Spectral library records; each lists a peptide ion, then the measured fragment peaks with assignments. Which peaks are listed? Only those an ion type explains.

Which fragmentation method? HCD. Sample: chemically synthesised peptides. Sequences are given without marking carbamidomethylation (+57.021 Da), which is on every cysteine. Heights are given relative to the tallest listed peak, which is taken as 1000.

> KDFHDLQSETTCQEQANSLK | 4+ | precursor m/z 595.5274
[101.071,82] (immonium Q)
[129.103,107] (y1-H2O)
[133.043,442] (immonium C(cam))
[147.113,161] (y1)
[240.098,87] (int. QE-H2O)
[258.109,152] (int. QE)
[289.096,148] (int. CQ)
[321.683,81] (y6-H2O²⁺)
[330.685,86] (y6²⁺)
[347.229,148] (y3)
[442.716,148] (b7²⁺)
[450.233,158] (y8-H2O²⁺)
[461.272,288] (y4)
[486.229,110] (b8²⁺)
[528.252,91] (b4)
[530.741,224] (y9-NH3²⁺)
[532.309,773] (y5)
[539.254,135] (y9²⁺)
[541.750,92] (b9-H2O²⁺)
[550.754,370] (b9²⁺)
[573.912,86] (b14³⁺)
[574.247,152] (b14³⁺ iso1)
[592.273,494] (b10-H2O²⁺)
[601.277,625] (b10²⁺)
[642.797,981] (b11-H2O²⁺)
[651.802,619] (b11²⁺)
[660.370,1000] (y6)
[722.810,235] (b12-H2O²⁺)
[731.816,403] (b12²⁺)
[756.363,86] (b6)
[771.400,99] (y7-H2O)
[772.391,117] (y7-NH3)
[789.409,758] (y7)
[795.847,329] (b13²⁺)
[860.369,175] (b14²⁺)
[884.420,135] (b7)
[900.444,253] (y8-NH3)
[917.466,358] (y8)
Estimated confidence: very high